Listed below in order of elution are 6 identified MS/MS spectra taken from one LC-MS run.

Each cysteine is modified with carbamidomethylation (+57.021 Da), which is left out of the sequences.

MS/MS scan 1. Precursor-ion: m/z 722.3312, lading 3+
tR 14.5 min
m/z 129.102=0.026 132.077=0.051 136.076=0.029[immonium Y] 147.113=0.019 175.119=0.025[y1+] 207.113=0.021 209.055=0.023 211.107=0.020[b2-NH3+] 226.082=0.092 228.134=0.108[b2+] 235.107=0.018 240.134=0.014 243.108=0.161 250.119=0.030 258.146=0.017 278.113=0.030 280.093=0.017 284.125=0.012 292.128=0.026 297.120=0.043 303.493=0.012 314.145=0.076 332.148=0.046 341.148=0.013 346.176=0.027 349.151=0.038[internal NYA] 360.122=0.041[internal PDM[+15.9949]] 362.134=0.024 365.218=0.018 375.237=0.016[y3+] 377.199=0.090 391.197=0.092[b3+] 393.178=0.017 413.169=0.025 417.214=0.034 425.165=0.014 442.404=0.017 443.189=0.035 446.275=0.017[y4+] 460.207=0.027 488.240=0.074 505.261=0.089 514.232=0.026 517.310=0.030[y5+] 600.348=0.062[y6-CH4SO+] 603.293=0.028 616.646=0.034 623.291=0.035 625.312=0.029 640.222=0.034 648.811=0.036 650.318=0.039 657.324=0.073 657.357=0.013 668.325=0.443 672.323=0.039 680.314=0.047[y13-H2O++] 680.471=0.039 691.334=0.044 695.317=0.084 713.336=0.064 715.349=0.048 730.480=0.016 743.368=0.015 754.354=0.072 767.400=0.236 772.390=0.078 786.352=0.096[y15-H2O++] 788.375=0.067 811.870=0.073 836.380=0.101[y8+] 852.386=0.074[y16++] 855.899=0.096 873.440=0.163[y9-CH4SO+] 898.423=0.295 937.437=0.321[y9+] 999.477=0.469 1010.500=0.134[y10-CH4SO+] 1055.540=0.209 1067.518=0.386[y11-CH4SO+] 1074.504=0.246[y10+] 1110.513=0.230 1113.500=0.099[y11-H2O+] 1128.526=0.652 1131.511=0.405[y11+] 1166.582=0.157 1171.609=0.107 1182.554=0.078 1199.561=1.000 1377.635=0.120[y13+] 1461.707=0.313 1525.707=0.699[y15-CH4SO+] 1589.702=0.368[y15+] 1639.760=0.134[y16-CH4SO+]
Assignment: INYANPDM[+15.9949]VGHTGDM[+15.9949]AATVR - secure
Chemical formula: C89H141N27O32S2; Error: +1.9 ppm; Explained intensity: 37%; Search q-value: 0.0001; Residues whose order the peaks leave open: I1-N2, P6-D7, M8-V9, G13-M15, T18-V19
Probably mixed in: NQAETMVYQTEK (2+), giving 147.113 y1+, 243.108 b2+, 314.145 b3+, 443.189 b4+, 505.261 y4+, 668.325 y5+, 767.400 y6+, 999.477 y8+, 1128.526 y9+, 1199.561 y10+

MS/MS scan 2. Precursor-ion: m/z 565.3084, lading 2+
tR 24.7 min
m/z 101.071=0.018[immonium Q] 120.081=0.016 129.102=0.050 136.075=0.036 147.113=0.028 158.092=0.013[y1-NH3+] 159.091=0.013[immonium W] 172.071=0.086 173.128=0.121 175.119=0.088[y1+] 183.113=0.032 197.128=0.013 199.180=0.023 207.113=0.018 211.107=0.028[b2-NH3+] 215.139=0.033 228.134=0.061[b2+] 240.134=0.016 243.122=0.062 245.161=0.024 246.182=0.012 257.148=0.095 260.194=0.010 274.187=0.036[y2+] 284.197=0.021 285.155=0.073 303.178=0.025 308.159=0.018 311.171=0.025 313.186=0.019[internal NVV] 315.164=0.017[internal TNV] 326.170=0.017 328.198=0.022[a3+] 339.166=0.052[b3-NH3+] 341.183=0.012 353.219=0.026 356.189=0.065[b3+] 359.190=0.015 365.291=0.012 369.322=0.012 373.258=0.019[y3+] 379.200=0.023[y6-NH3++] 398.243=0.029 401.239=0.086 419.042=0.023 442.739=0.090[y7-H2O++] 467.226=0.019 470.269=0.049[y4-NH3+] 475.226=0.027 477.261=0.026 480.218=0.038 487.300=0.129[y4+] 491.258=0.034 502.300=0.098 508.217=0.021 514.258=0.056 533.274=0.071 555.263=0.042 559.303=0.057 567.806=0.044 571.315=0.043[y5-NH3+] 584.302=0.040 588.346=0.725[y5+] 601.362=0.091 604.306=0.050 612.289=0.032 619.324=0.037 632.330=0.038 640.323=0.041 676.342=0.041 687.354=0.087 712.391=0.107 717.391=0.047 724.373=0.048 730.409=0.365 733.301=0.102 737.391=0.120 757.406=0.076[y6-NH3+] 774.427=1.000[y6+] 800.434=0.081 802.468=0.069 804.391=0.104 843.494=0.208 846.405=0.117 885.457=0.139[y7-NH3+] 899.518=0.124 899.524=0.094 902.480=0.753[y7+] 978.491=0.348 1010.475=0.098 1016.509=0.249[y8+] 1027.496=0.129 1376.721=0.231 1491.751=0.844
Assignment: LNQWTNVVR - secure
Chemical formula: C50H80N16O14; Error: -1.5 ppm; Explained intensity: 41%; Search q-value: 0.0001; Residues whose order the peaks leave open: none
Probably mixed in: GNLIEVGAQVK (2+), giving 147.113 y1+, 172.071 b2+, 246.182 y2+, 285.155 b3+, 398.243 b4+, 502.300 y5+, 601.362 y6+, 730.409 y7+, 843.494 y8+

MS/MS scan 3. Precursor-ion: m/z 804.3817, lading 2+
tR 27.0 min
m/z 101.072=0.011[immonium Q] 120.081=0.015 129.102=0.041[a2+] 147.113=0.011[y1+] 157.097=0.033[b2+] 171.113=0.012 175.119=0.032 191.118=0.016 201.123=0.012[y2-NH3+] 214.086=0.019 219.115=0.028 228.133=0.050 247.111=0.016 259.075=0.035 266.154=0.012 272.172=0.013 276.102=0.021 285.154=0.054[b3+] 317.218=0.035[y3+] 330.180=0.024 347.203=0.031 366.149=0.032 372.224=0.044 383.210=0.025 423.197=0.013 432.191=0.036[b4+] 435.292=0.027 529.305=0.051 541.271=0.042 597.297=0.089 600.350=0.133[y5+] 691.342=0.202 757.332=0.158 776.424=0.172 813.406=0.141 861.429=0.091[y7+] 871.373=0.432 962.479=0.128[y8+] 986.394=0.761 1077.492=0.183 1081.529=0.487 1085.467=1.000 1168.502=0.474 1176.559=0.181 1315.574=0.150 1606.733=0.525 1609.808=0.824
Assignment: GVQM[+15.9949]VDTTCPWVAK - probable
Chemical formula: C69H110N18O22S2; Error: +0.3 ppm; Explained intensity: 8%; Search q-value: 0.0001; Residues whose order the peaks leave open: G1-V2, V5-D6, T8-C9, P10-W11, V12-A13
Probably mixed in: GVAFM[+15.9949]VDNCSYTAR (2+), giving 175.119 y1+, 228.133 b3+, 347.203 y3+, 597.297 y5+, 757.332 y6+, 871.373 y7+, 986.394 y8+, 1085.467 y9+

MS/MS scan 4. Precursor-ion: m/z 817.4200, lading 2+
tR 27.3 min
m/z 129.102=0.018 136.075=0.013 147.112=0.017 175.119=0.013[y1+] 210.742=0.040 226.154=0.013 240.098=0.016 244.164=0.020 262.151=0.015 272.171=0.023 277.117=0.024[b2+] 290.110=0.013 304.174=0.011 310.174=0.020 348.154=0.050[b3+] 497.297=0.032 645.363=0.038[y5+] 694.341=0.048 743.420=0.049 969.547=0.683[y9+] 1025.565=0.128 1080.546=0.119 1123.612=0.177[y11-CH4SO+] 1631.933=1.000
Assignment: FEAVAM[+15.9949]PGAVQTLQR - probable
Chemical formula: C71H116N20O22S; Error: -2.4 ppm; Explained intensity: 38%; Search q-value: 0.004; Residues whose order the peaks leave open: F1-E2, V4-M6, P7-V10, Q11-Q14

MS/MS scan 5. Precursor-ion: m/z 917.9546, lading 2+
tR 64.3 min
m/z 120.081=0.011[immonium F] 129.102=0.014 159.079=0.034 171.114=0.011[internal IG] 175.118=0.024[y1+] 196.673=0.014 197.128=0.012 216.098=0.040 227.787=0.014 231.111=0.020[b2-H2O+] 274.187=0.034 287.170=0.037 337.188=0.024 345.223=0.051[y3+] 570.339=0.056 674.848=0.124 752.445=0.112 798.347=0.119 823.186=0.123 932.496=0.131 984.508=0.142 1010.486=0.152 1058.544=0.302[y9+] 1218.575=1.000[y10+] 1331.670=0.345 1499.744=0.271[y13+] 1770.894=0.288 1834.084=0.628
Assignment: FTSPALCNDEELIGLR - probable
Chemical formula: C79H127N21O27S; Error: +0.8 ppm; Explained intensity: 41%; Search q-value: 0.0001; Residues whose order the peaks leave open: F1-S3, P4-L6, N8-I13, G14-L15

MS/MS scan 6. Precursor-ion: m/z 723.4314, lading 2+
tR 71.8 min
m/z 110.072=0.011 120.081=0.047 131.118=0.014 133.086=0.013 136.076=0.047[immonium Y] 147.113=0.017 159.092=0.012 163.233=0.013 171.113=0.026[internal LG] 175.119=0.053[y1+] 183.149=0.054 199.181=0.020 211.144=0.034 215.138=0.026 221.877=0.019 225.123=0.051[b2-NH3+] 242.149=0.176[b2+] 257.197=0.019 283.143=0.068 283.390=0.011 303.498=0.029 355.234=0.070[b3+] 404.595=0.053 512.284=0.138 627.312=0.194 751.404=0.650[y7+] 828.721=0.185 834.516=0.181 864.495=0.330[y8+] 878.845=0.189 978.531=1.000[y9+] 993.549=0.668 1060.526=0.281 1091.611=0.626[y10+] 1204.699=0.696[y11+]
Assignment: IQLLNLGGVYTVR - probable
Chemical formula: C66H112N18O18; Error: +5.6 ppm; Explained intensity: 62%; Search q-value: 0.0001; Residues whose order the peaks leave open: I1-Q2, G7-V12

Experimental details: Sample source (organism): Chlamydomonas reinhardtii. The study examines how UV-B exposure changes the proteome of the green alga Chlamydomonas reinhardtii, with attention to photoprotection and light-harvesting complex proteins. Cells were exposed to UV-B or kept under a UV-B-blocking filter, both under dim white light, for 16 h, in three biological replicates each. Recorded for this sample: material: cells, membrane-enriched pellet; treatment: control (UV-B blocked); time: 16 h; medium: High Salt Medium. Cleavage enzyme: trypsin. What were the spectra measured on? Q Exactive HF.